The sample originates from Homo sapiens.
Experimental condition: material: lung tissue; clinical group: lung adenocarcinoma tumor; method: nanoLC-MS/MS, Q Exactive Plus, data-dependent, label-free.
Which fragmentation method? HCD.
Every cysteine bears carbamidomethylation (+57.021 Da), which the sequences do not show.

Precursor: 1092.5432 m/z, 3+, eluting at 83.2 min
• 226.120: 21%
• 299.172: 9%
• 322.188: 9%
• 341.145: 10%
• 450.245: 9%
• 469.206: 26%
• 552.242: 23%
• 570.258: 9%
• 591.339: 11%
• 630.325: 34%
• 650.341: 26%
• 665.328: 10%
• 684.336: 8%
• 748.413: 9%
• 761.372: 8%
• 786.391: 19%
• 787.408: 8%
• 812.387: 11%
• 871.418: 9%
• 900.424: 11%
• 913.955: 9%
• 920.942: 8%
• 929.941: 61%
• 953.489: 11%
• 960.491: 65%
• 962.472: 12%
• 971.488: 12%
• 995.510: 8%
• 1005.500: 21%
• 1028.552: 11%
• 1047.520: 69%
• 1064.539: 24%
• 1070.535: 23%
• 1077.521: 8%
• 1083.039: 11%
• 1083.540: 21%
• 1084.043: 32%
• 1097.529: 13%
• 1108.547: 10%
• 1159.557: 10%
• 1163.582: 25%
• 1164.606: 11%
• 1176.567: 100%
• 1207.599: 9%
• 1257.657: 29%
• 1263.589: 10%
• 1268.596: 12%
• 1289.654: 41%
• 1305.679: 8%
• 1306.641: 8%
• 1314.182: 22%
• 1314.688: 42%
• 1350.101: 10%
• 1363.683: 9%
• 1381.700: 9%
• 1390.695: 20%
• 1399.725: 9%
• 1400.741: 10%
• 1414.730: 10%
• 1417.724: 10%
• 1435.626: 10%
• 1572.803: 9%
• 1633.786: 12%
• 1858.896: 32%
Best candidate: GALDLGGASTQVTFVPQN[Deamidated]QTIESPDNALQFR
Assignment confidence: 0.55
Close rivals: GALDLGGASTQVTFVPQNQ[Deamidated]TIESPDNALQFR [0.35]
Too few site-determining ions to place the modification firmly.
Protein match: Ectonucleoside triphosphate diphosphohydrolase 1 (ENTPD1, P49961)
Residues: 210-240
Organism: Homo sapiens
Observed mass: 3274.608 Da
Peak identities under the best match:
- internal PQ, 226.120
- internal NAL, 299.172
- y2, 322.188
- internal PQN[Deamidated], 341.145
- y3, 450.245
- internal PQN[Deamidated]Q, 469.206
- y6, 748.413
- y16-H2O(2+), 920.942
- y16(2+), 929.941
- y8, 960.491
- b11, 971.488
- y9, 1047.520
- b12, 1070.535
- y10-NH3, 1159.557
- y10, 1176.567
- y11, 1289.654
- y12, 1390.695
- b15-H2O, 1399.725
- b15, 1417.724
- y14, 1633.786
- y16, 1858.896